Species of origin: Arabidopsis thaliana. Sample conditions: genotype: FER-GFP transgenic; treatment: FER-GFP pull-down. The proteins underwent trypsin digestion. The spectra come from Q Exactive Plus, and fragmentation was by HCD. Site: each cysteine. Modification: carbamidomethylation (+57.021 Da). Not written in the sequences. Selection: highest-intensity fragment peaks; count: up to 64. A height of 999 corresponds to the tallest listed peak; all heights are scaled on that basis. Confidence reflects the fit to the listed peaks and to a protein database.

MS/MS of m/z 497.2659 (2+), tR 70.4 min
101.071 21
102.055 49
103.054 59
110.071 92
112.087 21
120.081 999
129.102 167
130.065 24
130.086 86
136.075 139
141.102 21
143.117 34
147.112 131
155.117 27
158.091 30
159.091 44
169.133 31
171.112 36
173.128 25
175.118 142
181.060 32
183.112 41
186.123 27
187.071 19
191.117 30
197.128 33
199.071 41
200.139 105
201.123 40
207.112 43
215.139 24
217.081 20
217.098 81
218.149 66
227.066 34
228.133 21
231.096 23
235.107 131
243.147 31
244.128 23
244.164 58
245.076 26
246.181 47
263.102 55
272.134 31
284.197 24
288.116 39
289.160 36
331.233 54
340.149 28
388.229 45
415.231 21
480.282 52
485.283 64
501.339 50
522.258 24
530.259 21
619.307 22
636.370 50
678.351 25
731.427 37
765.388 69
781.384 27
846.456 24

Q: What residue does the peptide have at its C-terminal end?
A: Lysine (K).

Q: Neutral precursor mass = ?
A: Using (m/z − 1.00728) × 2, the mass is 992.517 Da.

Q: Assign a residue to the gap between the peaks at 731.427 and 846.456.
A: The observed gap, 115.029, agrees with the residue mass of aspartate (D), 115.027.

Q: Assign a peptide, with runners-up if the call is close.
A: FDTEGLLAK (very strong, 99%)

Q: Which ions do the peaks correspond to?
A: 102.055 is immonium E; 120.081 is immonium F; 129.102 is y1-18; 130.086 is y1-17; 143.117 is internal-GL-28; 147.112 is y1; 171.112 is internal-GL; 187.071 is internal-EG; 199.071 is internal-DT-18; 200.139 is y2-18; 201.123 is y2-17; 217.081 is internal-DT; 218.149 is y2; 231.096 is internal-TE; 235.107 is a2; 263.102 is b2; 284.197 is internal-GLL; 288.116 is internal-TEG; 331.233 is y3; 501.339 is y5; 731.427 is y7; 846.456 is y8

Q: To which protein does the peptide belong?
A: ACT domain-containing protein ACR11 (ACR11, Q9FZ47), residues 244 to 252 (shared; other genes: 1).

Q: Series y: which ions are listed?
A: y1, y2, y3, y5, y7 and y8.

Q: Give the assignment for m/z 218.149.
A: m/z 218.149 is assigned as y2, that is, the last 2 residues (AK), charge 1+.

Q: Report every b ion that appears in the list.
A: b2.